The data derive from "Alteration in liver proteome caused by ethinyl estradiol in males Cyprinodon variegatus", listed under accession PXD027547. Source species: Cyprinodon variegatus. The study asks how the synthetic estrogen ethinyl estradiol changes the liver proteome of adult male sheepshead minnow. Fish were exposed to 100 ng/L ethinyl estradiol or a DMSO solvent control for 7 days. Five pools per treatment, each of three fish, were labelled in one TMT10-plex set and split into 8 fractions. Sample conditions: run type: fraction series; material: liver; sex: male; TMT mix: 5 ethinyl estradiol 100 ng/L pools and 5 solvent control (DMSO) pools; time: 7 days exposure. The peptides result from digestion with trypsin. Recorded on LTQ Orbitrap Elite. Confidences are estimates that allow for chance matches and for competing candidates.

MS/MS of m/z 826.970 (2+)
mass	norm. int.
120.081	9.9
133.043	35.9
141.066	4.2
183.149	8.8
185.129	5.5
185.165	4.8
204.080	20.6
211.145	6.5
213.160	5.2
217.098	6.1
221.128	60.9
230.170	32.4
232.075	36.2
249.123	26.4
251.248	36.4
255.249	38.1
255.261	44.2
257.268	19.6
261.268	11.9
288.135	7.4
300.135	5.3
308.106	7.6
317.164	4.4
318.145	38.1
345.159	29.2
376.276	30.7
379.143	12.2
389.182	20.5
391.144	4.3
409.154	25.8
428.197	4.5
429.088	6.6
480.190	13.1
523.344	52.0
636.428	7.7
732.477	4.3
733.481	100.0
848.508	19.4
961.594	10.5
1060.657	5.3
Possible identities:
- TFC(cam)ALVLDPIFK(tmt) | very strong, 99%
Mods: carbamidomethylation on C3 and a TMT 6/10/11-plex tag on K12
Elemental formula: C76[13C]4H126N15[15N]O19S
Intensity explained: 69%
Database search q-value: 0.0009
Order not fixed by the main ion series: T1-F2
Fragment assignments:
y1 376.276
y2 523.344
y3 636.428
y4 733.481
y5 848.508
y6 961.594
y7 1060.657
b2 249.123
b3 409.154
b4 480.190
b3-18 391.144
a2 221.128
internal-PI-28 183.149
internal-AL 185.129
internal-LV-28 185.165
internal-C(cam)A-28 204.080
internal-PI 211.145
internal-LV 213.160
internal-C(cam)A 232.075
internal-FC(cam) 308.106
internal-C(cam)AL 345.159
internal-FC(cam)A 379.143
immonium F 120.081
immonium C(cam) 133.043
tag ion 230.170